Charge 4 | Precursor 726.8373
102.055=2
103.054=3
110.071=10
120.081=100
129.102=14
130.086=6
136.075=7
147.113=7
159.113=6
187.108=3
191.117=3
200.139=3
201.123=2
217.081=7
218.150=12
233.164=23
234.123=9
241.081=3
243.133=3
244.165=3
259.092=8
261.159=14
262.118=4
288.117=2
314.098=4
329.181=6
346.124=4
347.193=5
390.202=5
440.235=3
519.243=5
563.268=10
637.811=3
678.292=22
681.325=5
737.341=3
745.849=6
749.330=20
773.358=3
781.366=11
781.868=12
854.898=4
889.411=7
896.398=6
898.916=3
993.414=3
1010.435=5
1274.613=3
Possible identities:
1. FLEEVKNNYHSEAFSVNFADSEEAK (0.99)
Modified residues: none
Molecular formula: C129H186N32O45
Calculated monoisotopic mass: 2903.3250 Da
Mass error: -1.7 ppm
Share of listed intensity explained: 94%
Precursor neutral mass: 2903.320 Da
Peak identities:
| m/z | ion |
|---|---|
| 102.055 | imm. E |
| 110.071 | imm. H |
| 120.081 | imm. F |
| 129.102 | y_1-H2O |
| 130.086 | y_1-NH3 |
| 136.075 | imm. Y |
| 147.113 | y_1 |
| 159.113 | int. SV-CO |
| 187.108 | int. SV |
| 200.139 | y_2-H2O |
| 201.123 | y_2-NH3 |
| 217.081 | int. SE |
| 218.150 | y_2 |
| 233.164 | a_2 |
| 234.123 | int. NF-CO |
| 241.081 | int. EE-H2O |
| 243.133 | int. LE |
| 259.092 | int. EE |
| 261.159 | b_2 |
| 262.118 | int. NF |
| 288.117 | int. SEA |
| 329.181 | y_3-H2O |
| 346.124 | int. SEE |
| 347.193 | y_3 |
| 390.202 | b_3 |
| 519.243 | b_4 |
| 563.268 | y_5 |
| 637.811 | b_10^2 |
| 678.292 | y_6 |
| 681.325 | b_11^2 |
| 737.341 | b_12-NH3^2 |
| 745.849 | b_12^2 |
| 749.330 | y_7 |
| 781.366 | b_13^2 |
| 781.868 | b_13^2 iso1 |
| 854.898 | b_14^2 |
| 889.411 | b_15-H2O^2 |
| 896.398 | y_8 |
| 993.414 | y_9-NH3 |
| 1010.435 | y_9 |
| 1274.613 | b_10 |

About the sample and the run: Taxon: Rattus norvegicus. Digestion was done with trypsin.